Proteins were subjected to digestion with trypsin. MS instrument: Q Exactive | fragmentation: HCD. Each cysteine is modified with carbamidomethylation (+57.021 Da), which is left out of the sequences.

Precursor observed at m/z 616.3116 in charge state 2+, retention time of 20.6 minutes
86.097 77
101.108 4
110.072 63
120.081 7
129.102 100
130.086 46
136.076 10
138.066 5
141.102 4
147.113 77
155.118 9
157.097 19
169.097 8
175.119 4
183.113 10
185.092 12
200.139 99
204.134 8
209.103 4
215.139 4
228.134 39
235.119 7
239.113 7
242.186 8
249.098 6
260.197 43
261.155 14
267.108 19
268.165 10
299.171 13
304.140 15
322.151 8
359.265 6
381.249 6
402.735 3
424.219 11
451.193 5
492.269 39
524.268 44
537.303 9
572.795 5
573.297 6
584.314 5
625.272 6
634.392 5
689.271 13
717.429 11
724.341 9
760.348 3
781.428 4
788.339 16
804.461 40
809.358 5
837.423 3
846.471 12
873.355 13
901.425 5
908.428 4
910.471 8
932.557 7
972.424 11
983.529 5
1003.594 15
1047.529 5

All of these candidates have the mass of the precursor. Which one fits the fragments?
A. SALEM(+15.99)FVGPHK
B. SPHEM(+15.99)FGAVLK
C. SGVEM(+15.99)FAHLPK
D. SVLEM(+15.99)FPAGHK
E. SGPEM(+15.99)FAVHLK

The answer is B.

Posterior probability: 99%
What each peak is: 129.102 (y1-H2O) | 147.113 (y1) | 86.097 (imm(L/I)) | 110.072 (imm(H)) | 130.086 (y1-NH3) | 524.268 (y9²⁺) | 260.197 (y2) | 492.269 (y9-CH4SO²⁺) | 267.108 (int. HE) | 157.097 (a2) | 304.140 (b3-H2O) | 873.355 (b8) | 846.471 (y8-CH4SO) | 185.092 (b2) | 717.429 (y7-CH4SO) | 972.424 (b9) | 322.151 (b3) | 910.471 (y8) | 242.186 (y2-H2O) | 239.113 (int. HE-CO) | 235.119 (int. PH) | 120.081 (imm(F)) | 359.265 (y3) | 573.297 (y10²⁺ isotope) | 249.098 (int. HE-H2O) | 572.795 (y10²⁺) | 983.529 (y9-CH4SO) | 634.392 (y6) | 809.358 (b8-CH4SO) | 1047.529 (y9) | 451.193 (b4) | 584.314 (precursor-CH4SO²⁺) | 781.428 (y7) | 908.428 (b9-CH4SO) | 101.108 (imm(K))
Another precursor seems to contribute: NIAKPAVLYGGK (2+), giving 204.134 (y2) | 228.134 (b2) | 261.155 (y3) | 299.171 (b3) | 424.219 (y4) | 537.303 (y5) | 804.461 (y8) | 932.557 (y9) | 1003.594 (y10)